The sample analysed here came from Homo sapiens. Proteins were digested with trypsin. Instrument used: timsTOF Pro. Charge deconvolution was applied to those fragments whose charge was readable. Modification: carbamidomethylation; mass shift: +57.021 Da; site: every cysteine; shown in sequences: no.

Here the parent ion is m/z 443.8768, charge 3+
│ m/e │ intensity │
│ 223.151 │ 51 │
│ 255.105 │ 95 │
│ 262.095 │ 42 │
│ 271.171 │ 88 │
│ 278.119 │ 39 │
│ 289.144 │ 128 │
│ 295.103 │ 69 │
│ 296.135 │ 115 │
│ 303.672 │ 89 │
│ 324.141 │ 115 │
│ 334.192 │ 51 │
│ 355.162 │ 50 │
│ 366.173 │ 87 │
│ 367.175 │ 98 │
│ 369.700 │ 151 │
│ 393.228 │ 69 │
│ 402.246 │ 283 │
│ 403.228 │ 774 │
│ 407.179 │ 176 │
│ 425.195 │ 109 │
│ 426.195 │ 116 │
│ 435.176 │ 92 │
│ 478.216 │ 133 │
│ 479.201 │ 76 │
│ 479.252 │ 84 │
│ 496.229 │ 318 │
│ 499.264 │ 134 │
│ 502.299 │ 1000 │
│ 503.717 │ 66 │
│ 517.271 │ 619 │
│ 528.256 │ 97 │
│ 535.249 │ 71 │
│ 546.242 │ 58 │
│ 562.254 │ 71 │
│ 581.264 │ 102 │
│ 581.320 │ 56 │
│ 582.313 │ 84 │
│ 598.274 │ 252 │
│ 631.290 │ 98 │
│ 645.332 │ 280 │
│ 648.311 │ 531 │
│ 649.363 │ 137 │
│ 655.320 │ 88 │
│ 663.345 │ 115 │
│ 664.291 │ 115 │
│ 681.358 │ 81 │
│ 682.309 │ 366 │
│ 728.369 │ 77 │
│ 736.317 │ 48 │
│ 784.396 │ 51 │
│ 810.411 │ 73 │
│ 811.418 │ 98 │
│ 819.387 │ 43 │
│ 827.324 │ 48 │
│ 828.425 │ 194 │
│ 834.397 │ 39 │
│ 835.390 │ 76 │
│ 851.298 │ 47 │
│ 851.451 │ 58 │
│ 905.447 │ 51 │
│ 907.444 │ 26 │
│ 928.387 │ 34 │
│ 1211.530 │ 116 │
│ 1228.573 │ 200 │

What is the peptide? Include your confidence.
TWHAWMDNIR 99%

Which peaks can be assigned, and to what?
y2-NH3+	271.17
y3+	402.25
b6++	407.18
b3+	425.20
b4-H2O+	478.22
b4+	496.23
y4-H2O+	499.26
y4+	517.27
WHAW internal	581.26
y5-NH3+	631.29
y5+	648.31
b5-H2O+	664.29
b5+	682.31
y6+	834.40
y7+	905.45
b7+	928.39
y9-NH3+	1211.53
y9+	1228.57

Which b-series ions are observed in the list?
b3, b4, b5, b6 and b7.

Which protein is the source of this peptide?
Valine--tRNA ligase (VARS1, P26640), residues 708 to 717.